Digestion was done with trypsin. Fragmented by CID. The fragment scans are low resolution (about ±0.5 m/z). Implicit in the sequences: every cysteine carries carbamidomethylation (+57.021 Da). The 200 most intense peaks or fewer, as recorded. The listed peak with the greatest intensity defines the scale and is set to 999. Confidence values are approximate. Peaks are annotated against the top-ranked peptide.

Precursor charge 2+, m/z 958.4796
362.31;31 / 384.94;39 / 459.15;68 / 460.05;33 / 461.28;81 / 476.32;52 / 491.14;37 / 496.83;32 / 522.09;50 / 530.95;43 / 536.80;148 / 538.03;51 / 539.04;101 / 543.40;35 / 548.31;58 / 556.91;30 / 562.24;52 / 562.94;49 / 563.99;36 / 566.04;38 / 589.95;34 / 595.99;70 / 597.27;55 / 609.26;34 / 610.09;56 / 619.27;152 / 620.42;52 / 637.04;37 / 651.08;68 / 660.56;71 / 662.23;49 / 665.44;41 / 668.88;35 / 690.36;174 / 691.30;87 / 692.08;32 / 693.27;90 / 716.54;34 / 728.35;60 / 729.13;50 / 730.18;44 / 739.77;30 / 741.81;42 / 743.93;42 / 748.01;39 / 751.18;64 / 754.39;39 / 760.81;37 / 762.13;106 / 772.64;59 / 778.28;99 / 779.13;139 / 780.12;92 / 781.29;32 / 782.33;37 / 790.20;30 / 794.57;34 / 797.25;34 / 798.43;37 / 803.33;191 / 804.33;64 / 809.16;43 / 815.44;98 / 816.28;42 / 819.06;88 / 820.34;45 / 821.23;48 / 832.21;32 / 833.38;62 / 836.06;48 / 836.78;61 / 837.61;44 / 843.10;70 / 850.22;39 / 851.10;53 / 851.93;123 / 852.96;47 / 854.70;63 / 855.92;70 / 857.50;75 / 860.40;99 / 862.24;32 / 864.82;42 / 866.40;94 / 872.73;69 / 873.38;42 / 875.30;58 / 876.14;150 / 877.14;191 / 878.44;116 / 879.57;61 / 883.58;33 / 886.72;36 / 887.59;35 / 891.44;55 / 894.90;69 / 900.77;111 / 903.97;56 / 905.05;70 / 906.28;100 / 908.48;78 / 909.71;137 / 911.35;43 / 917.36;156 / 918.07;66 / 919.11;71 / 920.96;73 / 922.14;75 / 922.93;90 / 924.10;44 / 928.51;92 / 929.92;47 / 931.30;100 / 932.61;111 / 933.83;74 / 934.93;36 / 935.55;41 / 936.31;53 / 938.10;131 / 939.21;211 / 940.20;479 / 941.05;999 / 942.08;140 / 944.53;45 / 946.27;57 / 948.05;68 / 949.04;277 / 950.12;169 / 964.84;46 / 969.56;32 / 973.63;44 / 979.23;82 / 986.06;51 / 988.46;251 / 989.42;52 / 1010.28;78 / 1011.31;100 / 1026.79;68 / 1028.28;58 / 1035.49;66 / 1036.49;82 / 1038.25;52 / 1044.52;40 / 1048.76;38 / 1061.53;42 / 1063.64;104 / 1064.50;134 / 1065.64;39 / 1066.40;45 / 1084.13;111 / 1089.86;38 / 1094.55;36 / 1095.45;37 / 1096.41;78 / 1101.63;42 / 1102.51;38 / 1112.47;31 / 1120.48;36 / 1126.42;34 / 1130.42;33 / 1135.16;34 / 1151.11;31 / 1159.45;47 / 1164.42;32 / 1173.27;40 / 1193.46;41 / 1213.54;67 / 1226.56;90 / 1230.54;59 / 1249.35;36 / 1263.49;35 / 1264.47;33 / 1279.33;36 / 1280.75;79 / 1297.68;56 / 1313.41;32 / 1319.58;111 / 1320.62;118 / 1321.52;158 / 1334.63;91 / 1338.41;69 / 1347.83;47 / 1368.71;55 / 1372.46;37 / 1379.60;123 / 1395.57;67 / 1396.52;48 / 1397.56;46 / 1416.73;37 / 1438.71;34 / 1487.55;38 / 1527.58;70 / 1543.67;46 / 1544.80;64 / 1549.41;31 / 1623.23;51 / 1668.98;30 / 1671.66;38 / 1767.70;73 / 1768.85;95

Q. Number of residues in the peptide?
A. The peptide is 19 residues long.

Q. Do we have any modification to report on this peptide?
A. The answer is no.

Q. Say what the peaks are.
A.
| m/z | ion |
|---|---|
| 461.28 | y4 |
| 548.31 | y5 +S |
| 619.27 | y6 +A |
| 690.36 | y7 +A |
| 803.33 | y8 +I |
| 931.30 | y9 +Q |
| 988.46 | y10 +G |
| 1101.63 | y11 +L |
| 1230.54 | y12 +E |
| 1416.73 | y14 +GE |
| 1544.80 | y15 +Q |
| 815.44 | b8 |
| 928.51 | b9 +L |
| 1226.56 | b12 +GQI |
| 1297.68 | b13 +A |
| 1368.71 | b14 +A |
| 539.04 | b6-H2O |
| 797.25 | b8-H2O |
| 911.35 | b9-NH3 |
| 1095.45 | b11-H2O |
| 1096.41 | b11-NH3 |
| 620.42 | y6 isotope |
| 691.30 | y7 isotope |
| 804.33 | y8 isotope |
| 816.28 | b8 isotope |
| 989.42 | y10 isotope |

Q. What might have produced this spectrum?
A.
1) VASNQGEELGQIAASNATR (99%)

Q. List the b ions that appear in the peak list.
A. b8, b9, b12, b13 and b14.

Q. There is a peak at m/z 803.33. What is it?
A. Peak m/z 803.33 -> y8: the last 8 residues (IAASNATR), charge 1+.